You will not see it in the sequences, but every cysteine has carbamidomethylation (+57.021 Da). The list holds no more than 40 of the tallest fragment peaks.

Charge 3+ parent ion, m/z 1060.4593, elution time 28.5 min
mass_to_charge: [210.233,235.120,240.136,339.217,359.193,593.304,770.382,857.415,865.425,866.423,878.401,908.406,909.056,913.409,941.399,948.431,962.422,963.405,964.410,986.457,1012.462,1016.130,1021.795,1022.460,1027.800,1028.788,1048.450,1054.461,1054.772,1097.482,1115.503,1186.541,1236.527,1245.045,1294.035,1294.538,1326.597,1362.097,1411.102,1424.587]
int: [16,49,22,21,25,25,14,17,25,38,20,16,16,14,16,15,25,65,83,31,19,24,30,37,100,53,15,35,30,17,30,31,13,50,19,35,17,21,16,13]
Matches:
1. GSLTPHPAACDK[+4.0251]DGQTDS[+79.9663]AAEESSSQETSK[+4.0251] (confidence 90%)
Calculated monoisotopic mass: 3178.3485 Da
Error: +2.4 ppm
Cleavages seen: 9 of 29
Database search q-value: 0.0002
Observed mass: 3178.356 Da
Fragment matches: prec-H3PO4^3 (1027.800), y24-H3PO4^2 (1245.045), int(PH) (235.120), prec-H2O^3 (1054.461), y24^2 iso1 (1294.538), y11 (1186.541), y9 (986.457), y10 (1115.503), prec-NH3^3 (1054.772), b6 (593.304), b4 (359.193), b3-H2O (240.136), y26-H3PO4^2 (1362.097), y3 (339.217), b17^2 (878.401), y24^2 (1294.035), y10-H2O (1097.482), y13-H3PO4 (1326.597), y8 (857.415), y26^2 (1411.102), b19-H3PO4^2 (948.431), y7 (770.382), y13 (1424.587)

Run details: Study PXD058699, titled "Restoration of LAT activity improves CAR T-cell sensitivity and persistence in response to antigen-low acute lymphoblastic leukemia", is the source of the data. The sample derives from Homo sapiens. Sample details: strain: Jurkat (CD22BBz CAR clone) co-incubated with NALM6; material: cells; time: 15 min co-incubation; extract: phosphopeptides (TiO2 and Fe-NTA enrichment); fraction: high pH fraction 6. Proteins were proteolysed with trypsin. Precursors were fragmented using HCD; instrument: Q Exactive HF-X.